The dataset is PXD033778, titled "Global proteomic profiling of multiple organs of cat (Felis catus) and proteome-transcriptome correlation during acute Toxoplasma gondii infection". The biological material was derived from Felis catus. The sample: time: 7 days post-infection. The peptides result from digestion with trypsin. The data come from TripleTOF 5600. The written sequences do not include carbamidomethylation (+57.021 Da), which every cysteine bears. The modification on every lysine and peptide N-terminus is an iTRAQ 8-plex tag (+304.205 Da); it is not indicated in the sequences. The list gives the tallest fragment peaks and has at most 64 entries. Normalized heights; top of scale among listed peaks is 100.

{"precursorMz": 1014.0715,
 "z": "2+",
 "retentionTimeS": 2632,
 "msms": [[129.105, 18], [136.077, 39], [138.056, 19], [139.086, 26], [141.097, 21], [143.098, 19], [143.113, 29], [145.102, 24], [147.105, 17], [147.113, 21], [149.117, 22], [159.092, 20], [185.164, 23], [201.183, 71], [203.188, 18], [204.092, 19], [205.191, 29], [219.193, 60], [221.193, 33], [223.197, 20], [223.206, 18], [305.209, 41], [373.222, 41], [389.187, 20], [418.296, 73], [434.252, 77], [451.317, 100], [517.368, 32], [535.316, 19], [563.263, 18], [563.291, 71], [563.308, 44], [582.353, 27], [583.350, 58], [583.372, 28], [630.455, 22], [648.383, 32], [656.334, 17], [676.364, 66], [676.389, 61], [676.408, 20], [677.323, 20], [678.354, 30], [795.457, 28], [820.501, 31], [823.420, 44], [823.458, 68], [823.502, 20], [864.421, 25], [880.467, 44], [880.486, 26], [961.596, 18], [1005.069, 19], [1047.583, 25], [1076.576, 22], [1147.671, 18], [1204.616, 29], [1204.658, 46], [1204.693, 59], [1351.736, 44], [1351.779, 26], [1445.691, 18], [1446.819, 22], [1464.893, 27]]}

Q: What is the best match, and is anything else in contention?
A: EEIFGPVQQIMK
Confidence: 0.99

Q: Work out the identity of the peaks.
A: 451.317 -> y1, 582.353 -> y2, 823.502 -> y4, 1147.671 -> y7, 1204.693 -> y8, 1351.779 -> y9, 434.252 -> b1, 563.291 -> b2, 676.389 -> b3, 823.458 -> b4, 880.467 -> b5, 1076.576 -> b7, 1204.658 -> b8, 648.383 -> a3, 795.457 -> a4, 1005.069 -> p-H2O++, 305.209 -> intact tag

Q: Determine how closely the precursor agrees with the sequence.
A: Error in ppm: -4.8 (calculated m/z 1014.0764).

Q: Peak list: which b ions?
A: b1, b2, b3, b4, b5, b7 and b8.

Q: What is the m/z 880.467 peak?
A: m/z 880.467: b5, the first 5 residues (EEIFG), charge 1+.